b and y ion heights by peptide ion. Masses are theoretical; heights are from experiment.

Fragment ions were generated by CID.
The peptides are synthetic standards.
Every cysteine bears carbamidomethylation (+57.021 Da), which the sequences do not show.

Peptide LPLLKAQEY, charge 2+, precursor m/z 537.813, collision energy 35
961.535/6 y8,
893.545/9 b8,
864.483/24 y7,
764.503/9 b7,
751.398/16 y6,
638.314/15 y5,
636.444/2 b6,
565.407/3 b5,
510.219/37 y4,
481.271/100 y8²⁺,
447.276/8 b8²⁺,
439.182/1 y3,
437.312/5 b4,
432.745/6 y7²⁺,
382.755/1 b7²⁺,
324.228/9 b3,
311.124/2 y2,
283.207/1 b5²⁺,
211.144/9 b2,
182.081/5 y1

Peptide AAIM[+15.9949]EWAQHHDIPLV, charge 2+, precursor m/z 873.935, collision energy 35
1604.789/1 y13,
1491.705/2 y12,
1419.647/100 b12,
1344.670/3 y11,
1306.563/12 b11,
1215.627/4 y10,
1191.536/5 b10,
1054.477/4 b9,
1029.548/9 y9,
958.510/2 y8,
917.419/3 b8,
838.417/15 y14²⁺,
830.452/18 y7,
815.396/67 b14²⁺,
802.898/11 y13²⁺,
789.360/6 b7,
758.854/11 b13²⁺,
746.356/4 y12²⁺,
718.323/7 b6,
710.327/75 b12²⁺,
693.393/7 y6,
653.785/45 b11²⁺,
608.317/3 y10²⁺,
596.272/20 b10²⁺,
556.334/6 y5,
532.244/4 b5,
515.277/5 y9²⁺,
441.307/6 y4,
403.201/3 b4,
328.223/35 y3,
256.166/1 b3

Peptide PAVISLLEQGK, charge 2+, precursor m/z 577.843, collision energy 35
1057.625/9 y10,
1008.572/3 b10,
986.588/52 y9,
951.551/6 b9,
887.520/70 y8,
823.492/9 b8,
774.436/100 y7,
694.450/17 b7,
687.404/27 y6,
581.366/2 b6,
574.320/1 y5,
529.316/1 y10²⁺,
493.798/1 y9²⁺,
468.282/16 b5,
461.235/31 y4,
444.263/2 y8²⁺,
387.721/1 y7²⁺,
381.250/25 b4,
344.205/1 y6²⁺,
332.193/13 y3,
268.166/42 b3,
204.134/5 y2,
169.097/11 b2

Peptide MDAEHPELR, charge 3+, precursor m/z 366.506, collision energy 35
780.400/1 y6,
681.266/1 b6,
651.357/1 y5,
584.213/2 b5,
514.298/3 y4,
483.736/100 y8²⁺,
462.200/1 b8²⁺,
447.154/1 b4,
426.222/32 y7²⁺,
417.246/1 y3,
405.658/1 b7²⁺,
390.704/2 y6²⁺,
326.182/3 y5²⁺,
318.112/1 b3,
292.610/1 b5²⁺,
288.203/2 y2,
257.653/6 y4²⁺,
247.075/7 b2,
209.126/1 y3²⁺,
175.119/1 y1

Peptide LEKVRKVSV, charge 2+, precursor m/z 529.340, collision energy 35
944.589/2 y8,
940.594/1 b8,
853.562/15 b7,
815.546/23 y7,
754.493/10 b6,
687.451/26 y6,
626.398/6 b5,
588.383/16 y5,
472.798/25 y8²⁺,
470.801/38 b8²⁺,
470.297/38 b4,
432.282/5 y4,
427.285/67 b7²⁺,
408.277/100 y7²⁺,
377.750/6 b6²⁺,
371.229/1 b3,
344.229/1 y6²⁺,
304.187/1 y3,
243.134/8 b2,
205.118/8 y2

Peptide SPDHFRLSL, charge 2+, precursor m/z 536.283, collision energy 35
984.526/1 y8,
940.464/8 b8,
887.473/22 y7,
853.432/17 b7,
772.446/51 y6,
740.347/11 b6,
635.388/67 y5,
584.246/8 b5,
492.767/58 y8²⁺,
488.319/24 y4,
470.735/100 b8²⁺,
444.240/75 y7²⁺,
437.178/12 b4,
427.219/31 b7²⁺,
386.727/82 y6²⁺,
370.677/22 b6²⁺,
332.218/6 y3,
318.197/1 y5²⁺,
300.119/16 b3,
219.134/66 y2,
219.093/66 b4²⁺,
185.092/6 b2

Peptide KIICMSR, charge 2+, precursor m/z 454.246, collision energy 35
779.390/62 y6,
733.374/2 b6,
666.306/100 y5,
646.341/2 b5,
553.222/30 y4,
515.301/2 b4,
393.191/6 y3,
390.199/3 y6²⁺,
355.270/6 b3,
333.657/2 y5²⁺,
323.674/1 b5²⁺,
277.115/1 y4²⁺,
262.151/2 y2,
258.154/1 b4²⁺,
242.186/6 b2,
175.119/4 y1

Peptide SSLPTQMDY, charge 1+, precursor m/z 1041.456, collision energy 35
954.424/1 y8,
867.392/17 y7,
860.382/12 b8,
754.308/100 y6,
745.355/9 b7,
657.255/1 y5,
614.314/5 b6,
556.207/4 y4,
486.256/1 b5,
428.149/1 y3,
385.208/1 b4,
297.108/1 y2

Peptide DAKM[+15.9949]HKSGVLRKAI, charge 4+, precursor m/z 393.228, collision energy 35
971.636/1 y9,
843.541/1 y8,
756.509/1 y7,
727.935/1 y13²⁺,
727.356/1 b6,
699.488/1 y6,
692.416/1 y12²⁺,
628.369/1 y11²⁺,
620.335/1 b11²⁺,
600.419/1 y5,
599.261/1 b5,
542.284/1 b10²⁺,
486.322/100 y9²⁺,
462.202/27 b4,
461.947/27 y12³⁺,
456.591/5 b12³⁺,
436.208/1 b8²⁺,
422.274/14 y8²⁺,
419.248/4 y11³⁺,
413.892/2 b11³⁺,
378.758/2 y7²⁺,
361.859/1 b10³⁺,
350.247/1 y6²⁺,
331.234/1 y3,
324.550/3 y9³⁺,
315.166/2 b3,
300.713/1 y5²⁺,
300.134/1 b5²⁺,
291.141/1 b8³⁺,
281.852/1 y8³⁺,
272.134/1 b7³⁺,
244.171/1 y4²⁺,
243.123/1 b6³⁺,
233.834/1 y6³⁺,
203.139/1 y2,
200.425/1 b5³⁺,
187.071/1 b2,
166.121/1 y3²⁺,
163.117/1 y4³⁺,
158.087/1 b3²⁺,
132.102/1 y1

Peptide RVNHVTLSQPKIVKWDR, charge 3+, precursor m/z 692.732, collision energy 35
1472.870/1 b13,
1373.801/1 b12,
1369.795/1 y11,
1260.717/1 b11,
1256.711/6 y10,
1169.679/3 y9,
1132.622/1 b10,
1041.620/55 y8,
1035.569/45 b9,
960.544/13 y16²⁺,
951.539/100 b16²⁺,
944.568/9 y7,
907.511/13 b8,
853.989/6 y14²⁺,
820.479/9 b7,
816.473/41 y6,
785.459/7 y13²⁺,
736.938/12 b13²⁺,
735.925/9 y12²⁺,
707.395/16 b6,
703.389/23 y5,
687.404/12 b12²⁺,
685.401/12 y11²⁺,
606.347/29 b5,
604.320/26 y4,
585.343/21 y9²⁺,
521.314/36 y8²⁺,
518.288/21 b9²⁺,
507.279/24 b4,
476.225/12 y3,
454.259/11 b8²⁺,
410.743/12 b7²⁺,
370.220/30 b3,
354.201/10 b6²⁺,
352.198/5 y5²⁺,
290.146/6 y2,
256.177/3 b2,
254.143/2 b4²⁺

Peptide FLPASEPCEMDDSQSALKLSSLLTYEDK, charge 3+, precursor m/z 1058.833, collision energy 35
1897.975/1 y17,
1878.788/1 b17,
1782.948/1 y16,
1765.704/1 b16,
1695.916/1 y15,
1694.667/1 b15,
1607.635/1 b14,
1514.694/2 b27²⁺,
1514.212/1 y27²⁺,
1480.826/1 y13,
1479.577/1 b13,
1409.789/10 y12,
1392.659/1 b25²⁺,
1392.545/1 b12,
1373.625/19 y24²⁺,
1330.109/13 y23²⁺,
1311.127/1 b24²⁺,
1296.705/1 y11,
1277.518/1 b11,
1265.588/100 y22²⁺,
1217.062/3 y21²⁺,
1204.061/1 b22²⁺,
1168.610/2 y10,
1162.491/1 b10,
1147.519/1 b21²⁺,
1072.525/3 y19²⁺,
1031.450/4 b9,
968.494/3 y8,
949.491/3 y17²⁺,
902.408/1 b8,
891.978/2 y16²⁺,
881.461/2 y7,
848.462/2 y15²⁺,
784.432/1 y14²⁺,
768.377/2 y6,
742.377/1 b7,
655.293/2 y5,
648.856/1 y11²⁺,
645.324/6 b6,
554.246/1 y4,
528.266/1 y9²⁺,
516.282/1 b5,
441.234/1 y7²⁺,
429.250/1 b4,
391.182/1 y3,
384.692/1 y6²⁺,
358.213/1 b3,
328.150/1 y5²⁺

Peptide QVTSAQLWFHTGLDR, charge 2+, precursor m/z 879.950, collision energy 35
1630.834/1 y14,
1584.781/18 b14,
1531.765/18 y13,
1469.754/2 b13,
1430.718/13 y12,
1356.670/3 b12,
1343.686/10 y11,
1299.648/11 b11,
1272.648/42 y10,
1198.600/20 b10,
1144.590/44 y9,
1061.542/11 b9,
1031.506/96 y8,
914.473/5 b8,
845.426/100 y7,
766.386/65 y13²⁺,
735.380/7 b13²⁺,
728.394/15 b7,
715.862/46 y12²⁺,
698.358/76 y6,
672.346/8 y11²⁺,
650.328/5 b11²⁺,
636.828/6 y10²⁺,
615.310/6 b6,
572.799/7 y9²⁺,
561.299/50 y5,
516.257/6 y8²⁺,
487.251/7 b5,
460.251/17 y4,
423.217/1 y7²⁺,
416.214/4 b4,
403.230/10 y3,
329.182/7 b3,
290.146/4 y2

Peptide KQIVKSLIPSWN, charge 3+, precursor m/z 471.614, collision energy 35
1094.693/1 b10,
1007.661/1 b9,
944.520/1 y8,
910.608/1 b8,
816.425/1 y7,
797.524/1 b7,
729.393/2 y6,
684.440/1 b6,
642.869/3 y11²⁺,
640.890/100 b11²⁺,
616.309/1 y5,
597.408/1 b5,
578.840/1 y10²⁺,
547.850/6 b10²⁺,
522.298/1 y9²⁺,
504.334/13 b9²⁺,
503.225/35 y4,
469.313/1 b4,
455.808/57 b8²⁺,
406.172/2 y3,
399.266/3 b7²⁺,
370.245/3 b3,
319.140/2 y2,
299.208/1 b5²⁺,
257.161/1 b2,
235.160/1 b4²⁺,
133.061/1 y1